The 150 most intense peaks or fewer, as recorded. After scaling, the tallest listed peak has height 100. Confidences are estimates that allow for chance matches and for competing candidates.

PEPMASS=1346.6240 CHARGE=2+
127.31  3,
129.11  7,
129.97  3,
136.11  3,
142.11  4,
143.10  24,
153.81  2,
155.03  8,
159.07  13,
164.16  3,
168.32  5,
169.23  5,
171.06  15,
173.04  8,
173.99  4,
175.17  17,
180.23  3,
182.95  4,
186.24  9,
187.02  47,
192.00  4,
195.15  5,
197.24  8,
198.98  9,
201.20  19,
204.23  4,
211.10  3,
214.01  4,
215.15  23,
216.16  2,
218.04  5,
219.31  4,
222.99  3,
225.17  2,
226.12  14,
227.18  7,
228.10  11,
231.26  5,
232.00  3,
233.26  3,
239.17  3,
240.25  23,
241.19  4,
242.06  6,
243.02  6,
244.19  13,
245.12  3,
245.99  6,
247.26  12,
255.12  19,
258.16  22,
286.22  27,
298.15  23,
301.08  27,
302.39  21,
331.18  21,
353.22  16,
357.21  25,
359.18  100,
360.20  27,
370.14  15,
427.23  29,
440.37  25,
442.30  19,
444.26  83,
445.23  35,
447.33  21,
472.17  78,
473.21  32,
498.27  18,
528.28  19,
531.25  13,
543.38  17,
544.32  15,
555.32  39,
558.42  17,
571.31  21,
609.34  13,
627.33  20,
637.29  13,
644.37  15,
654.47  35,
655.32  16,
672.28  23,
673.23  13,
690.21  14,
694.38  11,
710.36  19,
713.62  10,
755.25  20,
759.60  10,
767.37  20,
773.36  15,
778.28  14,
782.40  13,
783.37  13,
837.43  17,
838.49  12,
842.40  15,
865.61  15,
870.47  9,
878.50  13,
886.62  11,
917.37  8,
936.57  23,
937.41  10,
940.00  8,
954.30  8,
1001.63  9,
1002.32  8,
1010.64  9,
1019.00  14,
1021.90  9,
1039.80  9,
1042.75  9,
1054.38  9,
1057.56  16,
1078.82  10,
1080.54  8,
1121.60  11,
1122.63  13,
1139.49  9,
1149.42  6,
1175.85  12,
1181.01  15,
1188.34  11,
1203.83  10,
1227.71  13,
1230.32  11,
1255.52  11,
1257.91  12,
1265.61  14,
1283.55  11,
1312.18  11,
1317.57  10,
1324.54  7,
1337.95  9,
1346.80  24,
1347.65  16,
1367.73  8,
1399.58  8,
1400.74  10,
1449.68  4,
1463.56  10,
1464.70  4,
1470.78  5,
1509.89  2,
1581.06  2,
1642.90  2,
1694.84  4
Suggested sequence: DADGIVTLTLDDPTGSANVM(ox)NEHYK
Assignment confidence: confident, 99%
Theoretical neutral mass: 2691.2334 Da | Protein match: 3-hydroxyacyl-CoA dehydrogenase (MSMEG_5720, A0R465) | Position in protein: 11-35 | Organism: Mycolicibacterium smegmatis | Neutral mass: 2691.233 Da
Peak annotations: y1-18 129.11; immonium Y 136.11; a2 159.07; b2 187.02; a4 331.18; b4 359.18; b4 isotope 360.20; a5 444.26; y3 447.33; b5 472.17; b5 isotope 473.21; a6 543.38; b6 571.31; a7 644.37; b7-18 654.47; b7-18 isotope 655.32; b7 672.28; b7 isotope 673.23; y5 690.21; b8-18 767.37; y6 837.43; b9 886.62; y7 936.57; y7 isotope 937.41; y9 1121.60; y11 1265.61; prec-18^2 1337.95; y13 1463.56; y13 isotope 1464.70; b17 1642.90

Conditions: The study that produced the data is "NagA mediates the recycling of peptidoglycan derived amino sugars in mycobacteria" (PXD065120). The sample derives from Mycolicibacterium smegmatis. Sample conditions: material: whole cells; medium: Middlebrook 7H9; time: mid-exponential phase (OD600 0.8); genotype: wild type. The digesting enzyme was trypsin. The measurements were made on Orbitrap Fusion. Fragments were measured at unit resolution, so match them within 0.5 m/z.